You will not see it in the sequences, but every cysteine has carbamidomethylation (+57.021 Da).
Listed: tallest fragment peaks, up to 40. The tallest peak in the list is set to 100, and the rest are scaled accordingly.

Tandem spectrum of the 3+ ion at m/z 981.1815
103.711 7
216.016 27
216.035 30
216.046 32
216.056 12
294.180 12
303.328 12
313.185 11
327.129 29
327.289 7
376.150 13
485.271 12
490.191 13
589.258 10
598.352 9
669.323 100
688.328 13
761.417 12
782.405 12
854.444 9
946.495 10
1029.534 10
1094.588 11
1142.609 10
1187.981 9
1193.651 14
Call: AIQTALYNATIPNDYVVLQAIPYDFK (fairly confident)
PTMs: none | Calculated mass: 2940.5273 Da | Error: -1.6 ppm | Matched intensity: 67% | Bonds covered: 10 of 25 | From protein: Cell division protein FtsA (ftsA, B9L9R6) | Location: 104-129 | Precursor neutral mass: 2940.523 Da | Order not fixed by the main ion series: A1-Q3, T4-A5, N8-A9, T10-V16, L18-A20, P22-D24, F25-K26
Peak labels:
y2 294.180
y5 669.323
y6 782.405
y9 1094.588
y10 1193.651
b3 313.185
b5 485.271
b6 598.352
b7 761.417
b9 946.495
b10-H2O 1029.534
b11-H2O 1142.609
int. PND 327.129
int. PYD 376.150
int. PNDY 490.191
int. PNDYV 589.258
int. PNDYVV 688.328

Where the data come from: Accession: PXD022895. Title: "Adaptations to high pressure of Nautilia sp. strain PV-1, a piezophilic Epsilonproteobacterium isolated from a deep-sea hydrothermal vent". Source species: Nautilia sp. PV-1. Sample details: strain: PV-1; material: cells; genome: NZ_CP026530. Cleaved with trypsin. Acquisition was done on Q Exactive HF.